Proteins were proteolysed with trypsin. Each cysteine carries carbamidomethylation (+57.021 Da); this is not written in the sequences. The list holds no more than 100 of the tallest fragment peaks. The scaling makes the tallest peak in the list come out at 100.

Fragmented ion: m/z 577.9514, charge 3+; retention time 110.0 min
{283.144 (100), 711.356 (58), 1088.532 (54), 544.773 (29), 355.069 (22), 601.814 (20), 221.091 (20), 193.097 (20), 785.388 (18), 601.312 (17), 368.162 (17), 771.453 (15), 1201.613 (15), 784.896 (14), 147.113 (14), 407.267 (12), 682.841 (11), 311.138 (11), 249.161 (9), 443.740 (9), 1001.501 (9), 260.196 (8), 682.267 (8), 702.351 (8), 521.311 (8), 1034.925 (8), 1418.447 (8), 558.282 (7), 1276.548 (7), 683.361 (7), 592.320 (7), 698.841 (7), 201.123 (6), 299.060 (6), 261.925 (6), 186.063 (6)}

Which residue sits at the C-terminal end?
Residue: lysine (K).

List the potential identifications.
YFGYISDDHINFLK (firm)

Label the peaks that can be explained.
y(1)	147.113
GY-28 internal	193.097
IS internal	201.123
GY internal	221.091
y(2)	260.196
a(2)	283.144
b(2)	311.138
b(3)	368.162
y(3)	407.267
y(7)(2+)	443.740
y(4)	521.311
y(9)(2+)	544.773
y(10)-18(2+)	592.320
y(10)(2+)	601.312
y(10)(2+) isotope	601.814
y(11)(2+)	682.841
y(12)-18(2+)	702.351
y(12)(2+)	711.356
y(6)	771.453
y(13)(2+)	784.896
y(8)	1001.501
y(9)	1088.532
y(10)	1201.613